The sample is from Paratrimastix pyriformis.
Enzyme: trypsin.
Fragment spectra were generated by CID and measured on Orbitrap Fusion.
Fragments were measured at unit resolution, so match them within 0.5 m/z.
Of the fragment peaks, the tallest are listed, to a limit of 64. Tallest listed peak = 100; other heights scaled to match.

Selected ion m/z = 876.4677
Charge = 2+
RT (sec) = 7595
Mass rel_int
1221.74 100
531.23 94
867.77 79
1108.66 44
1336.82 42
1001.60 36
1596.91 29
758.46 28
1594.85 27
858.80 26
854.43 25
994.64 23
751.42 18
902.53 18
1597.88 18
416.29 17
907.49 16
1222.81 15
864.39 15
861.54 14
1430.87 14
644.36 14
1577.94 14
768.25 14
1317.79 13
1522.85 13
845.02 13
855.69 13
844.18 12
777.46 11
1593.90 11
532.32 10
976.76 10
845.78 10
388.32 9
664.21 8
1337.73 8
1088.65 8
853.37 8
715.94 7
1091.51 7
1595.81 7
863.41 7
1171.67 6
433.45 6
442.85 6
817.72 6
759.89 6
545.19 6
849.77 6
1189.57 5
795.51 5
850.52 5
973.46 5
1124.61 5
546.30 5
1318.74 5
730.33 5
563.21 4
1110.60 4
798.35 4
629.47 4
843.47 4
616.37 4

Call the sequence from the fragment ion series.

Precursor m/z 876.4677 at 2+ works out to 1750.921 Da neutral mass.

y series (read from the C-terminus; start 19.018, water plus a proton):
y? 751.42: +732.40 = a gap (residues unknown)
y? 850.52: +99.10 = V
y? 907.49: +56.97 = G
y? 994.64: +87.15 = S
y? 1108.66: +114.02 = N
y? 1221.74: +113.08 = L/I
y? 1336.82: +115.08 = D
Taking the last y ion from MH+ leaves 415.11 = W with the terminal +229.16

Start at 1.007 (a proton) and follow the b series from the N-terminus:
b1 416.29: +415.28 = W with the terminal +229.16
b2 531.23: +114.94 = D
b3 644.36: +113.13 = L/I
b4 758.46: +114.10 = N
b6 902.53: +144.07 = a mass that would fit G + S
b7 1001.60: +99.07 = V
b8 1088.65: +87.05 = S
b9 1189.57: +100.92 = T
b10 1317.79: +128.22 = Q
b11 1430.87: +113.08 = L/I
b12 1577.94: +147.07 = F
MH+ - H2O - last b ion: 155.98 = R

The spectrum matches [TMT6plex]-WDINSGVSTQLFR, whose calculated mass is 1750.921 Da. The steps do not tell L from I, so the letters chosen there are not shown by the ladders.

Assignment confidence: confident, 99%
Fragment assignments:
  751.42 y6+
  850.52 y7+
  907.49 y8+
  994.64 y9+
  1108.66 y10+
  1221.74 y11+
  1336.82 y12+
  416.29 b1+
  531.23 b2+
  644.36 b3+
  758.46 b4+
  902.53 b6+
  1001.60 b7+
  1088.65 b8+
  1189.57 b9+
  1317.79 b10+
  1430.87 b11+
  1577.94 b12+
  1171.67 b9-H2O+
  388.32 a1+
  616.37 a3+
  867.77 precursor-H2O++
  532.32 b2+ iso1
  1222.81 y11+ iso1
  1337.73 y12+ iso1